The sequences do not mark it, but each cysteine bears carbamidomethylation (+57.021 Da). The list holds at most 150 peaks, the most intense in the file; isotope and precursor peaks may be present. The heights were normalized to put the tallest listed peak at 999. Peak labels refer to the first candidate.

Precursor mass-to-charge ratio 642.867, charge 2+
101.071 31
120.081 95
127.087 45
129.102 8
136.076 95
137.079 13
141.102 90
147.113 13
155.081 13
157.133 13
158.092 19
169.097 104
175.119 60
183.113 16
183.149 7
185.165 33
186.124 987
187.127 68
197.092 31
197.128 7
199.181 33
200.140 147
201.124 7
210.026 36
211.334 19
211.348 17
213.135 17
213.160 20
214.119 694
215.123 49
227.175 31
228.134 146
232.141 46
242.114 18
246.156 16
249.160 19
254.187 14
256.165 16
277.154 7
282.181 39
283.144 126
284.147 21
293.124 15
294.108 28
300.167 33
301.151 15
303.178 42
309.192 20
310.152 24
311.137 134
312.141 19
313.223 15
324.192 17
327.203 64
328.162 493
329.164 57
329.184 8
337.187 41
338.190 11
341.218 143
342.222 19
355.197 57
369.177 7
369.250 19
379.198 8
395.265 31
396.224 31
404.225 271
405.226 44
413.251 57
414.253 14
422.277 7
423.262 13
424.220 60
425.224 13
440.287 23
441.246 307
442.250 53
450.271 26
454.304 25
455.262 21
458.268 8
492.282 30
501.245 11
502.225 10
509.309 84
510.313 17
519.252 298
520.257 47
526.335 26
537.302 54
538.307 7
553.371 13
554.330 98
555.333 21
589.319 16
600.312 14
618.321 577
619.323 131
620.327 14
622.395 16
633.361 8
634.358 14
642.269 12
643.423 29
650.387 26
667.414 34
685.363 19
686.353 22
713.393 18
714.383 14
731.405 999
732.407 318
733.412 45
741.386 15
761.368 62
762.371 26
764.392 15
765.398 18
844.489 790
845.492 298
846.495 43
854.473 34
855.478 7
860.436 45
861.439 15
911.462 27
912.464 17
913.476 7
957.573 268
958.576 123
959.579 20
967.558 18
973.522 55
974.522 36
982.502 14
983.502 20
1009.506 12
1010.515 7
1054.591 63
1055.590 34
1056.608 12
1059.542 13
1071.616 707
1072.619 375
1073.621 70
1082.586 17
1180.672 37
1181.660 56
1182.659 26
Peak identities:
mz,ion
158.092,y1-NH3+
175.119,y1+
185.165,internal LV-CO
186.124,a2+
187.127,a2+ M+1
197.092,b2-NH3+
199.181,internal LL-CO
200.140,internal NL-CO
213.160,internal LV
214.119,b2+
215.123,b2+ M+1
227.175,internal LL
228.134,internal NL
232.141,y2+
300.167,a3+
301.151,y6-NH3++
303.178,y3+
310.152,b3-H2O+
311.137,b3-NH3+
312.141,b3-NH3+ M+1
327.203,internal VNL
328.162,b3+
329.164,b3+ M+1
341.218,internal NLL
342.222,internal NLL M+1
404.225,y4+
405.226,y4+ M+1
413.251,a4+
414.253,a4+ M+1
424.220,b4-NH3+
425.224,b4-NH3+ M+1
440.287,internal VNLL
441.246,b4+
442.250,b4+ M+1
454.304,internal NLLL
501.245,y5-H2O+
502.225,y5-NH3+
519.252,y5+
520.257,y5+ M+1
526.335,a5+
537.302,b5-NH3+
538.307,b5-NH3+ M+1
554.330,b5+
555.333,b5+ M+1
600.312,y6-H2O+
618.321,y6+
619.323,y6+ M+1
620.327,y6+ M+2
634.358,prec-NH3++
650.387,b6-NH3+
667.414,b6+
713.393,y7-H2O+
714.383,y7-NH3+
731.405,y7+
732.407,y7+ M+1
733.412,y7+ M+2
844.489,y8+
845.492,y8+ M+1
846.495,y8+ M+2
957.573,y9+
958.576,y9+ M+1
959.579,y9+ M+2
1054.591,y10-NH3+
1055.590,y10-NH3+ M+1
1071.616,y10+
1072.619,y10+ M+1
1073.621,y10+ M+2
Peptide: NVNLLLVDTAGR, probability 0.99
Modified residues: none
Molecular formula: C55H97N17O18
Calculated mass: 1283.7197 Da
Matched intensity: 82%
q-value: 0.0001
Taxon: Synechocystis sp.
Residues the ladder does not order: N1-V2

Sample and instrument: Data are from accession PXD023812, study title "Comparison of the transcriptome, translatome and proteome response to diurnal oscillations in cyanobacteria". Organism(s): Synechocystis sp. PCC 6803 substr. GT-I. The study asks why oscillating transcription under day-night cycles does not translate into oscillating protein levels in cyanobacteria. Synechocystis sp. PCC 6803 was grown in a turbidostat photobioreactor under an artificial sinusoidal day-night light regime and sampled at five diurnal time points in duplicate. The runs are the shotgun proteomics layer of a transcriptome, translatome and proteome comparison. Conditions of this sample: strain: PCC 6803 substrain GT-I; material: cells; medium: BG-11; setting: turbidostat photobioreactor, artificial day-night light regime, 7% CO2. Digestion enzyme: trypsin. Instrument: Q Exactive HF (fragmentation by HCD).